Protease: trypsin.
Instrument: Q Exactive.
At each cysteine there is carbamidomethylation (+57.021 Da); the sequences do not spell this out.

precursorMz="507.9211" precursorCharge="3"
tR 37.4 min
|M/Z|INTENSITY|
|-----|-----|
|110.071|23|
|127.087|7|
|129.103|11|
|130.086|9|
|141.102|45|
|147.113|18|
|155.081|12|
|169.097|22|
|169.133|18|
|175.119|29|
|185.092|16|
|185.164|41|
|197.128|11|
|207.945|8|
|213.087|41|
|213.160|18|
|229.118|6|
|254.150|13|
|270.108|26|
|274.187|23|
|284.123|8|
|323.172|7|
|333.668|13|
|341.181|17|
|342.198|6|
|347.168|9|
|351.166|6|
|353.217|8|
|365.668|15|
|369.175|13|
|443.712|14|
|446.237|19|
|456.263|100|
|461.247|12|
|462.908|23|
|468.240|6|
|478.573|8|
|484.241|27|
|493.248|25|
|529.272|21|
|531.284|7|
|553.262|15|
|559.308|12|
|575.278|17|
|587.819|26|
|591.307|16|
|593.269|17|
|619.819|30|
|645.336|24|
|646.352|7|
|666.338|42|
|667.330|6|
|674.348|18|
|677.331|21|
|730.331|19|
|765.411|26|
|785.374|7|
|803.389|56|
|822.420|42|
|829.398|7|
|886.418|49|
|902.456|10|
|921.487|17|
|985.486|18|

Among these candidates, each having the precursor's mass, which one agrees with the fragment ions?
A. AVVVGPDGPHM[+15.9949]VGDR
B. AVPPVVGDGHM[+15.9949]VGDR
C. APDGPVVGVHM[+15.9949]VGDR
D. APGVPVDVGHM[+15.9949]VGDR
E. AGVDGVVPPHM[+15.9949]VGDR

C, namely APDGPVVGVHM[+15.9949]VGDR. Matches among the b and y ions: 6 for A, 6 for B, 16 for C, 10 for D and 6 for E.

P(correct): 99%
Explained peaks: 886.418 = y8, 141.102 = a2, 822.420 = y8-CH4SO, 619.819 = y12^2, 175.119 = y1, 484.241 = y9-H2O^2, 270.108 = internal-PDG, 587.819 = y12-CH4SO^2, 493.248 = y9^2, 645.336 = y13-CH4SO^2, 110.071 = immonium H, 169.097 = b2, 677.331 = y13^2, 529.272 = y5-CH4SO, 446.237 = y4, 730.331 = y6, 985.486 = y9, 593.269 = y5, 921.487 = y9-CH4SO, 591.307 = y11^2, 365.668 = y6^2, 443.712 = y8^2, 254.150 = internal-GPV, 333.668 = y6-CH4SO^2, 369.175 = internal-DGPV, 559.308 = y11-CH4SO^2, 461.247 = y9-CH4SO^2, 347.168 = y3, 284.123 = b3, 353.217 = internal-GPVV, 829.398 = y7